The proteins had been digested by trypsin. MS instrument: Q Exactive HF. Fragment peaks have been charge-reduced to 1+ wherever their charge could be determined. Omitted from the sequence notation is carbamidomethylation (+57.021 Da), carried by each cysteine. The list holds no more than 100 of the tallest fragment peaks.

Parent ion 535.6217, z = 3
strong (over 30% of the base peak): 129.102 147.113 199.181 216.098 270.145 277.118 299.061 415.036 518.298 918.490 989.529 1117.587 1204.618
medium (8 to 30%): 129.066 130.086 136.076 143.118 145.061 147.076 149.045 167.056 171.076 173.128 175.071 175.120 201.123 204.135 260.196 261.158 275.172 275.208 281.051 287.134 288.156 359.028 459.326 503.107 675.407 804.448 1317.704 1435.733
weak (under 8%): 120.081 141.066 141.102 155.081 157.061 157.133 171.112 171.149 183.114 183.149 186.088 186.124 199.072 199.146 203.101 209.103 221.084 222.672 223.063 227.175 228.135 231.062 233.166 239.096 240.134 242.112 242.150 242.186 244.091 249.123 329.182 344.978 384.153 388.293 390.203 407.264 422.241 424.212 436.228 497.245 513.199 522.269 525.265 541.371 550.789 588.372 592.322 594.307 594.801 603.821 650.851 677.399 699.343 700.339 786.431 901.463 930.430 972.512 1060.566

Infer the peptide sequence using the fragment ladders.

The precursor has m/z 535.6217 and charge 3+, which gives a neutral mass of 1603.843 Da.

y series from the C-terminal end, starting value H2O + H+ (19.018):
y1 147.113: +128.095 = K
y2 275.208: +128.095 = K
y3 388.293: +113.085 = L/I
y4 459.326: +71.033 = A
y5 588.372: +129.046 = E
y6 675.407: +87.035 = S
y7 804.448: +129.041 = E
y8 918.490: +114.042 = N
y9 989.529: +71.039 = A
y10 1060.566: +71.037 = A
y11 1117.587: +57.021 = G
y12 1204.618: +87.031 = S
y13 1317.704: +113.086 = L/I
Going from the last y ion to the whole peptide (MH+): 287.15 = maybe M + R, or T + W; order not shown

Take a proton (1.007) as the start and read the b series from the N-terminus:
b2 175.071: +174.064 = possibly S + S
b3 288.156: +113.085 = L/I

That gives <174.064>LLSGAANESEALKK; these steps do not settle the rest. Read L as L or I.

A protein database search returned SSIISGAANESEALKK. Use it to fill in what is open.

SS accounts for the 174.064 gap (calc. 174.064).
Total: 1603.842 Da calculated, 1603.843 Da from the precursor.

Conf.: 99%
What each peak is: 129.102 -> y(1)-H2O; 130.086 -> y(1)-NH3; 147.076 -> a(2); 147.113 -> y(1); 157.061 -> b(2)-H2O; 175.071 -> b(2); 216.098 -> internal SGA; 270.145 -> b(3)-H2O; 275.208 -> y(2); 287.134 -> internal SGAA; 288.156 -> b(3); 329.182 -> internal ISGA; 388.293 -> y(3); 459.326 -> y(4); 522.269 -> y(10)-NH3(2+); 550.789 -> y(11)-NH3(2+); 588.372 -> y(5); 675.407 -> y(6); 786.431 -> y(7)-H2O; 804.448 -> y(7); 901.463 -> y(8)-NH3; 918.490 -> y(8); 989.529 -> y(9); 1060.566 -> y(10); 1117.587 -> y(11); 1204.618 -> y(12); 1317.704 -> y(13)